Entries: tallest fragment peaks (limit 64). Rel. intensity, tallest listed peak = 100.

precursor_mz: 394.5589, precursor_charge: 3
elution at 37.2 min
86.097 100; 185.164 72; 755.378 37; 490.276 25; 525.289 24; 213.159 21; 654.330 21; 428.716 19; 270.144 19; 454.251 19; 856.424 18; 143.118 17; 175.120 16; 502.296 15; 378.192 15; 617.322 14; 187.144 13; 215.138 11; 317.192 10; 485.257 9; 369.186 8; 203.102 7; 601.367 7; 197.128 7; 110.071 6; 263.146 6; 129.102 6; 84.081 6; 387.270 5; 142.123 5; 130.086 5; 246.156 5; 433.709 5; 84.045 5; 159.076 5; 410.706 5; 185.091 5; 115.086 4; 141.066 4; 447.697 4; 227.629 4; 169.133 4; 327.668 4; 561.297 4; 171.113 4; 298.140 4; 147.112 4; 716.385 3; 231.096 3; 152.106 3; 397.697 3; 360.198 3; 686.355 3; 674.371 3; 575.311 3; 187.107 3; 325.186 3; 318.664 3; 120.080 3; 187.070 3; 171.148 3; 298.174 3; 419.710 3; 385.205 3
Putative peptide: LVLTTEAHAAR (confidence 0.99)
Modifications: none; Calculated monoisotopic mass: 1180.6564 Da; Precursor mass error: -1.3 ppm; Matched intensity: 69%; Protein's organism: Amycolatopsis mediterranei; Observed mass: 1180.655 Da
Matched peaks: immonium E-H2O at 84.045, immonium L/I at 86.097, immonium H at 110.071, y1 at 175.120, internal TT-H2O at 185.091, a2 at 185.164, internal LT-CO at 187.144, internal LT-H2O at 197.128, internal TT at 203.102, b2 at 213.159, internal LT at 215.138, y4^2+ at 227.629, internal TE at 231.096, y2 at 246.156, y5^2+ at 263.146, y3 at 317.192, y6-H2O^2+ at 318.664, y6^2+ at 327.668, y7-H2O^2+ at 369.186, y7^2+ at 378.192, y8-H2O^2+ at 419.710, y8^2+ at 428.716, y4 at 454.251, y9^2+ at 485.257, y5 at 525.289, y6 at 654.330, y7 at 755.378, y8 at 856.424

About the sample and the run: The material is from Amycolatopsis mediterranei S699. Proteolytic enzyme: trypsin. The measurements were made on Q Exactive.